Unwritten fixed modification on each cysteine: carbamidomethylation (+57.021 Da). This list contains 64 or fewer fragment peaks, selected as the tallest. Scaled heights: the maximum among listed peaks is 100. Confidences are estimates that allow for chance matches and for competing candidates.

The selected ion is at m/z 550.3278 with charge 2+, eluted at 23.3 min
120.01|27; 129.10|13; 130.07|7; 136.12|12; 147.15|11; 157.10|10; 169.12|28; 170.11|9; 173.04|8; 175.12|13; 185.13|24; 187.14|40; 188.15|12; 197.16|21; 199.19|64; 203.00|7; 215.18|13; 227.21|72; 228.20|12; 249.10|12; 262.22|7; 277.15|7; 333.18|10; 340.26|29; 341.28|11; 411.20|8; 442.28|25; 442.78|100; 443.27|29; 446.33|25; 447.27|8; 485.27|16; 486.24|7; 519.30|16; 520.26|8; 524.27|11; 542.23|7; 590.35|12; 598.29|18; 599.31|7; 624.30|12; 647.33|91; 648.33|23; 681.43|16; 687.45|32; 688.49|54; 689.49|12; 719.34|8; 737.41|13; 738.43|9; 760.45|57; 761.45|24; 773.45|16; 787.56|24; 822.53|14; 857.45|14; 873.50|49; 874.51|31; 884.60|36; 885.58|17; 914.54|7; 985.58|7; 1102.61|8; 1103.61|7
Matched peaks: 175.12 is y1, 333.18 is y3, 519.30 is y5, 590.35 is y6, 647.33 is y7, 760.45 is y8, 873.50 is y9, 227.21 is b2, 340.26 is b3, 157.10 is y1-H2O, 199.19 is a2, 520.26 is y5 M+1, 648.33 is y7 M+1, 761.45 is y8 M+1, 874.51 is y9 M+1
Peptide: LIILGAGEGTR
Posterior probability: 0.99
Modifications: none; Chemical formula: C48H86N14O15; Matched intensity: 37%; Bond coverage: 7 of 10; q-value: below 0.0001; From protein: MobA-like NTP transferase domain-containing protein (Nmar_0662, A9A3C9); Residues: 4-14; Organism: Nitrosopumilus maritimus; Observed mass: 1098.641 Da

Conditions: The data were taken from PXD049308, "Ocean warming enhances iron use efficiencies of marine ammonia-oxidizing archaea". Source species: Nitrosopumilus maritimus SCM1. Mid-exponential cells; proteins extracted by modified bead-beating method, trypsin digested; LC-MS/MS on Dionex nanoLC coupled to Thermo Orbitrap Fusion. The proteins underwent trypsin digestion. The spectra were recorded on Orbitrap Fusion. Expect fragment mass errors of up to 0.5 m/z.